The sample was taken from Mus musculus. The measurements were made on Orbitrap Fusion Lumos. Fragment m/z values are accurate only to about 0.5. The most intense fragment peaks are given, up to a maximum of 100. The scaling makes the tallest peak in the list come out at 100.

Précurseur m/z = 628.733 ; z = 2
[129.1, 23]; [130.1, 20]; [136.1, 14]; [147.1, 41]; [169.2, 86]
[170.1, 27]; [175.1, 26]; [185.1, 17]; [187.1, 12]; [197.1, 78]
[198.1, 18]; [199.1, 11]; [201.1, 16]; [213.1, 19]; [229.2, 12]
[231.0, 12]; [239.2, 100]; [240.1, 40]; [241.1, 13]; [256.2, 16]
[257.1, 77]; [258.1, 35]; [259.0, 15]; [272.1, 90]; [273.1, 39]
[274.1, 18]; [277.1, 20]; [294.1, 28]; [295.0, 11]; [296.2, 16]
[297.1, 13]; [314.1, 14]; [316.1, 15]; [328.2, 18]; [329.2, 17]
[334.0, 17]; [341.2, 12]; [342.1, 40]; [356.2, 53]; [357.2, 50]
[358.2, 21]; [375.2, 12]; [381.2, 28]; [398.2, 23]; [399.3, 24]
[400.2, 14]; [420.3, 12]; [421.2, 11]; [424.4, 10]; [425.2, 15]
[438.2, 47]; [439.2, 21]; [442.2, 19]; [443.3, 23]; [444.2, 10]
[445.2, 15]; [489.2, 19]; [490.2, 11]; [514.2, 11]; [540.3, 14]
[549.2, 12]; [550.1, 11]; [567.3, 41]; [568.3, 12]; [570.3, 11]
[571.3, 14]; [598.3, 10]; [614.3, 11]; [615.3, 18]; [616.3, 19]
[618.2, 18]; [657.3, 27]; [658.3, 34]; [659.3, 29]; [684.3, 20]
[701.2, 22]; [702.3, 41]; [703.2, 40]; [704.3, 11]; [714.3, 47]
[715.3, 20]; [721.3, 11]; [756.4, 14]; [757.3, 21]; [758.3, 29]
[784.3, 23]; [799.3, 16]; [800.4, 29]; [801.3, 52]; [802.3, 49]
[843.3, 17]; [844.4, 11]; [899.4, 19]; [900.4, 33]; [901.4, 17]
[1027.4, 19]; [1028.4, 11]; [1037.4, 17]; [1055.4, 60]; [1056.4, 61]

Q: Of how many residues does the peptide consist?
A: Its length is 10 residues.

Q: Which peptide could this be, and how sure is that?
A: MS(ph)DEFEGSFK, probability 0.99

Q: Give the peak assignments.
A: 129.1: y1-18, 147.1: y1, 201.1: b2-98, 277.1: y2-17, 294.1: y2, 316.1: b3-98, 381.2: y3, 438.2: y4, 445.2: b4-98, 567.3: y5, 568.3: y5 M+1, 714.3: y6, 715.3: y6 M+1, 721.3: b6-98, 843.3: y7, 844.4: y7 M+1, 1027.4: y9-98, 1028.4: y9-98 M+1

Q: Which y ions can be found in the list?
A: y1, y2, y3, y4, y5, y6 and y7.